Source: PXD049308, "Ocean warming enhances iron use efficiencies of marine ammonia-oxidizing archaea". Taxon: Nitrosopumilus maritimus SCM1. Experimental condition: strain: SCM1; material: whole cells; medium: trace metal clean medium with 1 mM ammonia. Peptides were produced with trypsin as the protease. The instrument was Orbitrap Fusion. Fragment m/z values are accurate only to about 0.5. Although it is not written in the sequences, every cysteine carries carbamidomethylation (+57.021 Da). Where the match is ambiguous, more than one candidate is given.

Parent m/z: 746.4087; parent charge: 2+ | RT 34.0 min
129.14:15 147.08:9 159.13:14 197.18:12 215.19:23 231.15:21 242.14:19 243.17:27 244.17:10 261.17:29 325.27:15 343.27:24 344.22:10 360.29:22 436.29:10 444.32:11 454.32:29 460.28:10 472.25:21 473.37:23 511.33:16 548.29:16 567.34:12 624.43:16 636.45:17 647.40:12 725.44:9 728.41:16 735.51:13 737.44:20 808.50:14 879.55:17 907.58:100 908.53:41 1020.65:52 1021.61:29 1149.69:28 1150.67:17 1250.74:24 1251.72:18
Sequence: AGLTEIGDVYLVNK (confidence 0.99)
PTMs: none
Elemental formula: C67H110N16O22
Monoisotopic mass: 1490.7981 Da
Matched intensity: 75%
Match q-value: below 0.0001
Protein match: LAO/AO transport system ATPase (Nmar_0955, A9A2E0)
Precursor neutral mass: 1490.803 Da
Stretches of unproven order: A1-G2, G7-D8
Peak assignments: b2 at 129.14, y1 at 147.08, b3 at 242.14, y2-18 at 243.17, y2 at 261.17, b4-18 at 325.27, b4 at 343.27, y3 at 360.29, a5 at 444.32, b5-18 at 454.32, b5 at 472.25, y4 at 473.37, b6-18 at 567.34, b7-18 at 624.43, y5 at 636.45, y6 at 735.51, p-18^2 at 737.44, y8 at 907.58, y8 iso1 at 908.53, y9 at 1020.65, y9 iso1 at 1021.61, y10 at 1149.69, y10 iso1 at 1150.67, y11 at 1250.74, y11 iso1 at 1251.72